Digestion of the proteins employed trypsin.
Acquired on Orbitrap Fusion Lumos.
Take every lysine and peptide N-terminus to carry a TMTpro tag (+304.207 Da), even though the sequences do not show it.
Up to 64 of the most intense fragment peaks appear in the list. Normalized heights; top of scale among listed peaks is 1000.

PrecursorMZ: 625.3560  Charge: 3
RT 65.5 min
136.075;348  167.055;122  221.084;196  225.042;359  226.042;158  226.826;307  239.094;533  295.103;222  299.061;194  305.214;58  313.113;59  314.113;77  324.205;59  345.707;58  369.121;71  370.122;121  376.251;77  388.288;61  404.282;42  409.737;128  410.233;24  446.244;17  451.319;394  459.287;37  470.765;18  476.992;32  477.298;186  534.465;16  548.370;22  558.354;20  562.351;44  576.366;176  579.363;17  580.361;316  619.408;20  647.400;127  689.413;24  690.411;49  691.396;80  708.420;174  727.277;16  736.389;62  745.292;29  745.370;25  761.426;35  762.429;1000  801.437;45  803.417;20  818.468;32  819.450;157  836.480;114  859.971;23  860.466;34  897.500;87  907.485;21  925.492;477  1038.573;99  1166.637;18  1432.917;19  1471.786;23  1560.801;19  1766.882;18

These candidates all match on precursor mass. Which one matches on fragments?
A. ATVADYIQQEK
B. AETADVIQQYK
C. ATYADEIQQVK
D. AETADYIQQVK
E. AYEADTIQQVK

A - ATVADYIQQEK. b and y ion matches: 12 for A, 2 for B, 3 for C, 2 for D and 2 for E.

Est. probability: 0.99
Peaks accounted for: 136.075: immonium Y; 305.214: tag ion; 345.707: y3-H2O++; 376.251: b1; 409.737: y4-H2O++; 410.233: y4-NH3++; 451.319: y1; 459.287: b2-H2O; 477.298: b2; 548.370: a3; 558.354: b3-H2O; 562.351: y2-H2O; 576.366: b3; 580.361: y2; 619.408: a4; 647.400: b4; 690.411: y3-H2O; 691.396: y3-NH3; 708.420: y3; 762.429: b5; 818.468: y4-H2O; 819.450: y4-NH3; 836.480: y4; 897.500: a6; 907.485: b6-H2O; 925.492: b6; 1038.573: b7; 1166.637: b8